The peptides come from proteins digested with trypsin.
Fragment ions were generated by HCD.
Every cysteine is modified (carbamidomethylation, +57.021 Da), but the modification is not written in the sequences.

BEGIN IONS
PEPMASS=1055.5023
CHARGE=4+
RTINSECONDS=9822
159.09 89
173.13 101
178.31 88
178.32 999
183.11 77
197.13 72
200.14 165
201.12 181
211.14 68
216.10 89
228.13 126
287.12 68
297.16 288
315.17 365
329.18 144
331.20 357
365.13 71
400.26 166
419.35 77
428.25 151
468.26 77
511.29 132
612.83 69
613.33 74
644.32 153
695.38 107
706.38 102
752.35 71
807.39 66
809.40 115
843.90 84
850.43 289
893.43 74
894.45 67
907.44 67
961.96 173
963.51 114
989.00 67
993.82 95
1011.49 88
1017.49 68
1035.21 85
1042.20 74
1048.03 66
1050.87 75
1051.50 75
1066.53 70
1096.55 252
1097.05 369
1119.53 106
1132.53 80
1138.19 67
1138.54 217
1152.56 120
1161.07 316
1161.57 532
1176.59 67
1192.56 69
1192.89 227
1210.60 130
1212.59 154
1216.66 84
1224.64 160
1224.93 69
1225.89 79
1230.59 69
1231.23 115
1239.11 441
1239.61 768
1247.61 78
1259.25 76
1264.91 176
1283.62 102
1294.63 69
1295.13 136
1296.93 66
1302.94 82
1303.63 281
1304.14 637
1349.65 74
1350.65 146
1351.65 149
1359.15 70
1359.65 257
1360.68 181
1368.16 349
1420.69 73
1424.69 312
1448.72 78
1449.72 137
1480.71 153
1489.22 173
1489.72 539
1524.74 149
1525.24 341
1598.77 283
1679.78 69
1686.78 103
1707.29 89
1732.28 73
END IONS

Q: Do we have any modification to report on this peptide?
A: No, none to report.

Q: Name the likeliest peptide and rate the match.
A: VTNLTDYGCFAELEEGVEGLVHVSEMDWTNKNIHPSK, near certain, 99%

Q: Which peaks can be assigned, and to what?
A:
* 159.09 = imm W
* 173.13 = a2+
* 183.11 = b2-H2O+
* 201.12 = b2+
* 297.16 = b3-H2O+
* 315.17 = b3+
* 329.18 = internal-TNL
* 331.20 = y3+
* 365.13 = internal-GCF
* 400.26 = a4+
* 428.25 = b4+
* 468.26 = y4+
* 511.29 = b5-H2O+
* 612.83 = y10++
* 613.33 = y10++ isotope
* 644.32 = b6+
* 695.38 = y6+
* 807.39 = b7+
* 843.90 = y14++
* 893.43 = y15++
* 961.96 = y16++
* 1011.49 = y17++
* 1096.55 = y19++
* 1097.05 = y19++ isotope
* 1138.19 = y30+++
* 1138.54 = y30+++ isotope
* 1152.56 = y20-NH3++
* 1161.07 = y20++
* 1161.57 = y20++ isotope
* 1192.56 = y31+++
* 1192.89 = y31+++ isotope
* 1210.60 = y21++
* 1224.64 = y10+
* 1230.59 = y22-NH3++
* 1239.11 = y22++
* 1239.61 = y22++ isotope
* 1294.63 = y23-H2O++
* 1295.13 = y23-NH3++
* 1296.93 = b34+++
* 1303.63 = y23++
* 1304.14 = y23++ isotope
* 1359.15 = y24-H2O++
* 1359.65 = y24-NH3++
* 1368.16 = y24++
* 1424.69 = y25++
* 1480.71 = y26-NH3++
* 1489.22 = y26++
* 1489.72 = y26++ isotope
* 1524.74 = y27++
* 1525.24 = y27++ isotope
* 1686.78 = y14+

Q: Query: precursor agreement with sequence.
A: Since the calculated m/z is 1055.4991, the error works out to +3.0 ppm.

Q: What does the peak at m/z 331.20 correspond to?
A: The m/z 331.20 peak is y3+, meaning the last 3 residues (PSK), charge 1+.

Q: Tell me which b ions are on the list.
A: b2, b3, b4, b6, b7 and b34.